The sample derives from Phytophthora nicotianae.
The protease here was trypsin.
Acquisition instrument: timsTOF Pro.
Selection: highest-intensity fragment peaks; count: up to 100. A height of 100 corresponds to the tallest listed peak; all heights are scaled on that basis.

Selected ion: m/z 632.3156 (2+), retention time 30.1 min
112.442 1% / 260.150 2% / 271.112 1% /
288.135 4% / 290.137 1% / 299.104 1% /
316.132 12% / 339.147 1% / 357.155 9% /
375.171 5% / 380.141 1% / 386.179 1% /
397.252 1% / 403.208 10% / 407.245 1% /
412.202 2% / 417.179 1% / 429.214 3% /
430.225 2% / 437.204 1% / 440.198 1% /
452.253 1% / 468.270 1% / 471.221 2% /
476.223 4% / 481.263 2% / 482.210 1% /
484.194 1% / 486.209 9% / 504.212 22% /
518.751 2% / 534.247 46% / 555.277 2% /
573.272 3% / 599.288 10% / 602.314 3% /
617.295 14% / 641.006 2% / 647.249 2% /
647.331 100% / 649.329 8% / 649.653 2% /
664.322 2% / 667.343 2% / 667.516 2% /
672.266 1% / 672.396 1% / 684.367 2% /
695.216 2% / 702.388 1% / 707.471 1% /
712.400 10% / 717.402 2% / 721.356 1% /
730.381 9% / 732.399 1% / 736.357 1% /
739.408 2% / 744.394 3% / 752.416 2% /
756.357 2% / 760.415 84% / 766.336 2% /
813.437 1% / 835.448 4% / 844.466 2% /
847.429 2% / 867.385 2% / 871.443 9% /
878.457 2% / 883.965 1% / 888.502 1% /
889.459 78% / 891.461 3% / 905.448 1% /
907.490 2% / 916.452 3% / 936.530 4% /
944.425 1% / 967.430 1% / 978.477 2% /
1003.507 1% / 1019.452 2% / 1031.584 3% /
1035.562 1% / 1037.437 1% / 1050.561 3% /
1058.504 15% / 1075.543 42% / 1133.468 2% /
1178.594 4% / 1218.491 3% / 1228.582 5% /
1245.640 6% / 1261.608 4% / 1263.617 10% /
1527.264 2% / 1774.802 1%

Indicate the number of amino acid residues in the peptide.
The peptide has 10 residues.

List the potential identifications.
STWEILMNNR
Confidence in the match: near certain
Other contenders: nothing close

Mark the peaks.
  288.135 internal TW
  316.132 internal WE
  357.155 b3-H2O
  375.171 b3
  386.179 y3-NH3
  403.208 y3
  417.179 internal TWE
  429.214 internal WEI
  504.212 b4
  534.247 y4
  599.288 b5-H2O
  617.295 b5
  647.331 y5
  702.388 a6
  730.381 b6
  760.415 y6
  871.443 y7-H2O
  889.459 y7
  1058.504 y8-NH3
  1075.543 y8
  1263.617 parent

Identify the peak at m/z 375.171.
m/z: 375.171 | Ion: b3 | Description: the first 3 residues (STW), charge 1+

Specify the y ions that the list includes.
y3, y4, y5, y6, y7 and y8.